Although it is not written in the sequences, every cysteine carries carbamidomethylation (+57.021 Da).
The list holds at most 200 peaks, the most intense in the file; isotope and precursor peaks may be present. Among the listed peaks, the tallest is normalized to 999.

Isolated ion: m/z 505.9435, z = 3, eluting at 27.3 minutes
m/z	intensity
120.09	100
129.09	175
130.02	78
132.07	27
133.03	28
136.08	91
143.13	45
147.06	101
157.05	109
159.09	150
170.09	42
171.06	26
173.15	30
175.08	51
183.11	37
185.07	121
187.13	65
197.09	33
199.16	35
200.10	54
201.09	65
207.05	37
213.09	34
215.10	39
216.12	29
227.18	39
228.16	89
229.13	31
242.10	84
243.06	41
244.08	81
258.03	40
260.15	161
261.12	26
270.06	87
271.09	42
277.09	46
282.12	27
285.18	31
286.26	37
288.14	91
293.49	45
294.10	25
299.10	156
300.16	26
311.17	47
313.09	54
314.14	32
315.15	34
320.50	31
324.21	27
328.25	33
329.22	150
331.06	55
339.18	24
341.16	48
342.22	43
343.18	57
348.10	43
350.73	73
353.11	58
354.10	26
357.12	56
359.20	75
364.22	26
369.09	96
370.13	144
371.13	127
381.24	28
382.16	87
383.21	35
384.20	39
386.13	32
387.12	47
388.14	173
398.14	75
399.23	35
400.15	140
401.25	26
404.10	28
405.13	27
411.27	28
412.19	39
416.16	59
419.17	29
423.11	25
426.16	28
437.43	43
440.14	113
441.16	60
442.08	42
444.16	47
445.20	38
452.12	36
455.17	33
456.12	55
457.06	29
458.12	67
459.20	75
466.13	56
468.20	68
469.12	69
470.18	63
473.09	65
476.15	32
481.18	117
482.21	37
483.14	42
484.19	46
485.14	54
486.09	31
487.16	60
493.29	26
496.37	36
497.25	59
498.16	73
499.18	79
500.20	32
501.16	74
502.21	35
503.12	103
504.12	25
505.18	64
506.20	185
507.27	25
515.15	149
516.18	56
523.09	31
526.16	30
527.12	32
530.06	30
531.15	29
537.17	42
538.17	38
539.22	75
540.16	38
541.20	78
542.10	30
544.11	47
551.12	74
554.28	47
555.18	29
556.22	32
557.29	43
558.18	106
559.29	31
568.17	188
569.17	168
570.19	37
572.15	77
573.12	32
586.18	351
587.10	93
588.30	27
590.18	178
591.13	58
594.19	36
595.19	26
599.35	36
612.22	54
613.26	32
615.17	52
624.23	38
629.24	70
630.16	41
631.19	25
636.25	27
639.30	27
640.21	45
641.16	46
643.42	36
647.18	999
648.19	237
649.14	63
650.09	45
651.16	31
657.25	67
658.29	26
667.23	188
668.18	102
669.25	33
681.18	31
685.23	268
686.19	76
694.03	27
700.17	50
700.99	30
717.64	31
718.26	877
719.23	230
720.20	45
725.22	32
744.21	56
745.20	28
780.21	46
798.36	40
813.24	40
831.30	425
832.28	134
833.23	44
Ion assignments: y1 147.06, y2-H2O 242.10, y2 260.15, b2-H2O 270.06, b2 288.14, b3-H2O 369.09, y3-H2O 370.13, b3 387.12, y3 388.14, b7²⁺ 400.15, y4 503.12, y4 iso1 504.12, b4 515.15, b4 iso1 516.18, a5 558.18, b5-H2O 568.17, b5 586.18, b5 iso1 587.10, y5 590.18, y5 iso1 591.13, y6 647.18, y6 iso1 648.19, b6-H2O 667.23, b6 685.23, b6 iso1 686.19, y7 718.26, y7 iso1 719.23, b7 798.36, y8 831.30, y8 iso1 832.28
Leading candidate: WTVQAVLAGSDQLK [high]
Mods: none
Theoretical neutral mass: 1514.8093 Da
Error: -0.4 ppm
Bond coverage: 12 of 13

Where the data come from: Species listed for the study: Drosophila melanogaster and Homo sapiens. Experimental condition: strain: S2. The protease here was trypsin. Source instrument: Orbitrap Fusion. Fragment tolerance: 0.5 m/z.